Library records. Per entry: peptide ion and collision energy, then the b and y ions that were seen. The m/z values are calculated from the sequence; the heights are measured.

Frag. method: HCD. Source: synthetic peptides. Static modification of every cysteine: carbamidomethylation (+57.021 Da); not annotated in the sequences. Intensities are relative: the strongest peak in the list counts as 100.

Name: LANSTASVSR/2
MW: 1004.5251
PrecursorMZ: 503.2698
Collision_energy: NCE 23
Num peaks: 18
175.119 2 y1+
185.128 61 b2+
262.151 10 y2+
299.171 26 b3+
354.188 1 y7++
361.219 7 y3+
386.203 23 b4+
411.209 49 y8++
446.728 13 y9++
448.251 30 y4+
487.251 10 b5+
519.289 82 y5+
558.288 4 b6+
620.336 61 y6+
707.368 51 y7+
744.389 2 b8+
821.411 100 y8+
892.448 24 y9+

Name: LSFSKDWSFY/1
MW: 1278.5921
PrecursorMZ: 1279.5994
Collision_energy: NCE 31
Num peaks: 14
201.123 13 b2+
329.150 6 y2+
348.192 10 b3+
435.224 26 b4+
563.319 20 b5+
602.261 1 y4+
678.346 100 b6+
845.383 19 y6+
864.425 37 b7+
932.415 12 y7+
951.457 24 b8+
1079.483 6 y8+
1098.526 13 b9+
1166.515 3 y9+

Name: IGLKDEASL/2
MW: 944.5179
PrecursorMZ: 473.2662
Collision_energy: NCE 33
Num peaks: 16
132.102 100 y1+
171.113 25 b2+
219.134 79 y2+
284.197 5 b3+
328.684 3 b6++
364.203 3 b7++
407.719 4 b8++
412.292 4 b4+
527.319 13 b5+
534.241 2 y5+
656.361 24 b6+
662.336 22 y6+
727.398 55 b7+
775.420 14 y7+
814.430 52 b8+
832.441 51 y8+

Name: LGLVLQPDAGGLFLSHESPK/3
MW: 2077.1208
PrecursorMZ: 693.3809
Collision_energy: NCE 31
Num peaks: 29
147.113 2 y1+
171.113 9 b2+
244.166 12 y2+
284.197 48 b3+
331.198 10 y3+
383.265 23 b4+
460.240 5 y4+
472.745 3 y8++
496.349 5 b5+
557.798 2 y10++
586.309 5 y11++
597.299 7 y5+
621.828 12 y12++
624.408 3 b6+
679.341 6 y13++
684.331 19 y6+
727.867 100 y14++
791.897 3 y15++
797.415 12 y7+
848.439 5 y16++
897.973 2 y17++
944.484 18 y8+
1021.568 1 b11+
1057.568 4 y9+
1114.589 5 y10+
1171.611 10 y11+
1242.648 7 y12+
1357.675 3 y13+
1454.727 20 y14+

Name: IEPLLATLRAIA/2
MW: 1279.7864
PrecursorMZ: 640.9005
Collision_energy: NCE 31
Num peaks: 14
203.139 4 y2+
243.134 34 b2+
340.187 5 b3+
430.277 6 y4+
453.271 7 b4+
519.837 100 y10++
543.361 9 y5+
566.355 6 b5+
644.409 35 y6+
715.446 72 y7+
828.530 79 y8+
941.614 16 y9+
1038.667 55 y10+
1078.662 5 b10+

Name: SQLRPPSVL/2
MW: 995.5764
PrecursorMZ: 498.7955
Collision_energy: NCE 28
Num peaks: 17
132.102 47 y1+
216.098 63 b2+
231.170 16 y2+
291.672 6 b5++
329.182 6 b3+
340.198 3 b6++
383.714 14 b7++
415.255 3 y4+
433.248 21 b8++
455.279 1 y8++
485.283 38 b4+
512.308 42 y5+
582.336 2 b5+
668.409 33 y6+
766.421 77 b7+
781.493 100 y7+
865.489 68 b8+

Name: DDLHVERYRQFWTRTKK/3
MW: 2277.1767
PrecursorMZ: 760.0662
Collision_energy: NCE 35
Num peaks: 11
147.113 100 y1+
231.061 43 b2+
275.208 14 y2+
481.204 100 b4+
580.273 43 b5+
592.794 57 b9++
707.391 29 y10++
709.315 29 b6+
785.442 29 y11++
966.552 29 y7+
1094.611 14 y8+